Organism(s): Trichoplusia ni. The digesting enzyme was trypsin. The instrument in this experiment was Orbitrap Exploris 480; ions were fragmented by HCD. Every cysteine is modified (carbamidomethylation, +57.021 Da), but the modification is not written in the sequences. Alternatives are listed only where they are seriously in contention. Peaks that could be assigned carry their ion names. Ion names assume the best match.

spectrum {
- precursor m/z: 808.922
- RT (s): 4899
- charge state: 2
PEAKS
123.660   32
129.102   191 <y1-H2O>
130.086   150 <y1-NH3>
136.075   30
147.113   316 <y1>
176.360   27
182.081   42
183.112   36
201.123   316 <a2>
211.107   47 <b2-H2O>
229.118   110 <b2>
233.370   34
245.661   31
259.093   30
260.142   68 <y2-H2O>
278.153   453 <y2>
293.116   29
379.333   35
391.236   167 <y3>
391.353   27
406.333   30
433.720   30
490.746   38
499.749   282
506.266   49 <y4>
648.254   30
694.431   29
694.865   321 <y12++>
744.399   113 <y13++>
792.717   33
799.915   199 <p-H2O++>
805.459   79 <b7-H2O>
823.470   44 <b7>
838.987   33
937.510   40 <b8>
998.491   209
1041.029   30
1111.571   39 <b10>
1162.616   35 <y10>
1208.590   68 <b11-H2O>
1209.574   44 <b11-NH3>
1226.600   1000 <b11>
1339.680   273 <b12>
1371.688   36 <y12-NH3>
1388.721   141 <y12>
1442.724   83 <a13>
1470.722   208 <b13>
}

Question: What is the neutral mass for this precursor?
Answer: Mass (neutral) 1615.829 Da, computed as (m/z − 1.00728) × 2.

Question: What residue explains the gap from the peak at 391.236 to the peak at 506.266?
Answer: Delta = 115.030; match: aspartate (D) (residue mass 115.027).

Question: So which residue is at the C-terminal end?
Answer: K (lysine).

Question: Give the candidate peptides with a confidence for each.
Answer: EVPERVLNSSDIMK
Chance of being right: 0.99

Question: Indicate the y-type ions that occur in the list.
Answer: y1, y2, y3, y4, y10, y12 and y13.